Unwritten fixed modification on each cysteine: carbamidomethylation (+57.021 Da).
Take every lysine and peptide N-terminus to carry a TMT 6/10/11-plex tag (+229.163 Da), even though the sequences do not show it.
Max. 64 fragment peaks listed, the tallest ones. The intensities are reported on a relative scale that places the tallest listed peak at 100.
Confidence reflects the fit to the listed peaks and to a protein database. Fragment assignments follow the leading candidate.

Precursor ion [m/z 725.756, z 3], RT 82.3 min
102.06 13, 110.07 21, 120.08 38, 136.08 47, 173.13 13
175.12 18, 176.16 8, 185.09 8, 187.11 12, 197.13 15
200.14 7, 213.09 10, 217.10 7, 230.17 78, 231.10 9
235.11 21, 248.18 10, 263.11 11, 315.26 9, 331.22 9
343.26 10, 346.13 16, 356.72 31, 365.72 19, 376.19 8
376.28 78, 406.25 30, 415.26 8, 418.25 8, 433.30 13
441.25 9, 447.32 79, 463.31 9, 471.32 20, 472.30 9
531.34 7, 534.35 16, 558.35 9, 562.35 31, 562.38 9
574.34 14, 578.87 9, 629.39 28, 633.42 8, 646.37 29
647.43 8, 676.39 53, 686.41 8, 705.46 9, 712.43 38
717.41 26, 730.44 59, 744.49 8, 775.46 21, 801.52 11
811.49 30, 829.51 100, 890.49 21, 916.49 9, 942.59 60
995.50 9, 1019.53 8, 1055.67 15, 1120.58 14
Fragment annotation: y1 376.28, y2 447.32, y3 562.35, y4 676.39, y5 775.46, y6 890.49, y7 1019.53, y8 1120.58, b1 343.26, b2 471.32, b3 558.35, b4 629.39, b5 730.44, b6 829.51, b7 942.59, b8 1055.67, b5-18 712.43, b6-18 811.49, a1 315.26, a6 801.52, internal-TE-18 213.09, internal-TE 231.10, internal-TED 346.13, Imm-E 102.06, intact tag 230.17
Candidate: IQSATVLLTEDVNDAK (very high)
PTMs: only the fixed ones | Formula: C89[13C]8H165N21[15N]2O32 | Calculated mass: 2174.2200 Da | Matched intensity: 60% | Bonds covered: 15 of 15 | Protein match: F-box only protein 22 (Fbxo22, Q78JE5) | Observed mass: 2174.246 Da | Residues the ladder does not order: none

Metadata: The sample: organism: Mus musculus; material: skin; treatment: vehicle (propylene glycol, ethanol, water); time: 1 week; fraction: 4. Cleaved with trypsin. The spectra come from Q Exactive, and fragmentation was by HCD.